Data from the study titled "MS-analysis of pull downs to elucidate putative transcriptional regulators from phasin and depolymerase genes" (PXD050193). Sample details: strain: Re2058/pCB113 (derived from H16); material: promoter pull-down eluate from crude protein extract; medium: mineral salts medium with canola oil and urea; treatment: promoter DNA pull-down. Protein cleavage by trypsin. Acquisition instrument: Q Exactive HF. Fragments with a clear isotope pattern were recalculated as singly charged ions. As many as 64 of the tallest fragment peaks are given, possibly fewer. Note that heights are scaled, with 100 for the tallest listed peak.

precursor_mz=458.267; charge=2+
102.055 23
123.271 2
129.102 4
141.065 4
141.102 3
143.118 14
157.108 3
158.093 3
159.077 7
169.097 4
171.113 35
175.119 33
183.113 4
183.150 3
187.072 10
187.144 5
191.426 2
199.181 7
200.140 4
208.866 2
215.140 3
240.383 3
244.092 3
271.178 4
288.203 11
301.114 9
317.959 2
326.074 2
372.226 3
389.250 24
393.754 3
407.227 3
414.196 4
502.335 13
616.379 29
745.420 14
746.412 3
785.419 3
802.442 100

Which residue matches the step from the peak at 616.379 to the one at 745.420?
The peaks are 129.041 apart, matching glutamate (E) with residue mass 129.043.

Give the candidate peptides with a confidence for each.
{"IGENLTIR": "99%"}

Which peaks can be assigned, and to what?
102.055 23 Imm-E
123.271 2 none
129.102 4 none
141.065 4 none
141.102 3 none
143.118 14 a2
157.108 3 y1-H2O
158.093 3 y1-NH3
159.077 7 internal GE-CO
169.097 4 none
171.113 35 b2
175.119 33 y1
183.113 4 none
183.150 3 none
187.072 10 internal GE
187.144 5 internal LT-CO
191.426 2 none
199.181 7 none
200.140 4 none
208.866 2 none
215.140 3 internal LT
240.383 3 none
244.092 3 internal EN
271.178 4 y2-NH3
288.203 11 y2
301.114 9 internal GEN
317.959 2 none
326.074 2 none
372.226 3 y3-NH3
389.250 24 y3
393.754 3 none
407.227 3 none
414.196 4 b4
502.335 13 y4
616.379 29 y5
745.420 14 y6
746.412 3 none
785.419 3 y7-NH3
802.442 100 y7

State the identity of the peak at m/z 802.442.
The ion y7 accounts for m/z 802.442: the last 7 residues (GENLTIR), charge 1+.

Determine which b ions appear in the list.
b2 and b4.